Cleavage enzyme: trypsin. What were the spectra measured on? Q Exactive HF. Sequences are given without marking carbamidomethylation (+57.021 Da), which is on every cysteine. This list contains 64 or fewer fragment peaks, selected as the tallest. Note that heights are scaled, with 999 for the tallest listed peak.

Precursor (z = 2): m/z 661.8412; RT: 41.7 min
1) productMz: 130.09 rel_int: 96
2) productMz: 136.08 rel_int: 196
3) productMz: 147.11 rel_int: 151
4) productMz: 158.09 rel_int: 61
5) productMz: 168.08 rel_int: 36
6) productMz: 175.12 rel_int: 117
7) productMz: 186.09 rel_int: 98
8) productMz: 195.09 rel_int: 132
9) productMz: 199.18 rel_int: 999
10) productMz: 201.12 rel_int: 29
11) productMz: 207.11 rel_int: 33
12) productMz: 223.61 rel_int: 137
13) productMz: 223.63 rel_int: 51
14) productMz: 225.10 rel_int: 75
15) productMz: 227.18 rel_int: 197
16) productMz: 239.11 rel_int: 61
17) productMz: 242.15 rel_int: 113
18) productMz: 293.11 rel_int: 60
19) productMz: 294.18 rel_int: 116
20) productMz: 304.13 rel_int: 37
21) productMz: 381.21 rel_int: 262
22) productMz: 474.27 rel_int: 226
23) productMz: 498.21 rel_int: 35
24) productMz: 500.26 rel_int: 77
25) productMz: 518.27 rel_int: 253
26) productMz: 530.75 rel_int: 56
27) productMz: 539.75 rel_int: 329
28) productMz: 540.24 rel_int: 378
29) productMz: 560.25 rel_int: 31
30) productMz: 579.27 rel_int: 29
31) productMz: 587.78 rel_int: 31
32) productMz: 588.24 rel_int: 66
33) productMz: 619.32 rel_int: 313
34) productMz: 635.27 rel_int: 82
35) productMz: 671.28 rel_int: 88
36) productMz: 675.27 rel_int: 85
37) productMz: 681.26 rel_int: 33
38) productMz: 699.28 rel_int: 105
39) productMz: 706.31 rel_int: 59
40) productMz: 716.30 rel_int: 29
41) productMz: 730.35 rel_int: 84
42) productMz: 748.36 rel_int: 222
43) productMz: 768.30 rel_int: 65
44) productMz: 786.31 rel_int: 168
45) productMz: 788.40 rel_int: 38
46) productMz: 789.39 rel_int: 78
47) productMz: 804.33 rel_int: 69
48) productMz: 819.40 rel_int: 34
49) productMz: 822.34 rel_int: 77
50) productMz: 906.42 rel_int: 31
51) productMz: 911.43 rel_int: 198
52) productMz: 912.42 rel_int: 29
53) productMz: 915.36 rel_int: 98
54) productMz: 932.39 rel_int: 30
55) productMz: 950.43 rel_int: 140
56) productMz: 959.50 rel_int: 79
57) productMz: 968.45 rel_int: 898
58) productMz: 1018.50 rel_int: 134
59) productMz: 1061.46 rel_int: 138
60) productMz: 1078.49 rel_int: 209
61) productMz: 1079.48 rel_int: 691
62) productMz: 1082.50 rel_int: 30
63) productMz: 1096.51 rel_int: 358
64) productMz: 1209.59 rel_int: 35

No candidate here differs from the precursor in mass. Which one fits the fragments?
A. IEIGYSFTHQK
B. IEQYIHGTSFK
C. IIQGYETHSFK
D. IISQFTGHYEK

Best fit: C
How many b and y ions match? 2 for A, 4 for B, 11 for C and 4 for D.

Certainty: almost certain
Fragment annotation: y1-NH3+ = 130.09; imm. Y = 136.08; y1+ = 147.11; QG-CO internal = 158.09; QG internal = 186.09; a2+ = 199.18; HS internal = 225.10; b2+ = 227.18; TH internal = 239.11; IQ internal = 242.15; YE internal = 293.11; y2+ = 294.18; y3+ = 381.21; y4-H2O+ = 500.26; y4+ = 518.27; y9-H2O++ = 539.75; y9-NH3++ = 540.24; y5+ = 619.32; y6-H2O+ = 730.35; y6+ = 748.36; y7+ = 911.43; y8-H2O+ = 950.43; y8+ = 968.45; y9-H2O+ = 1078.49; y9-NH3+ = 1079.48; y9+ = 1096.51; y10+ = 1209.59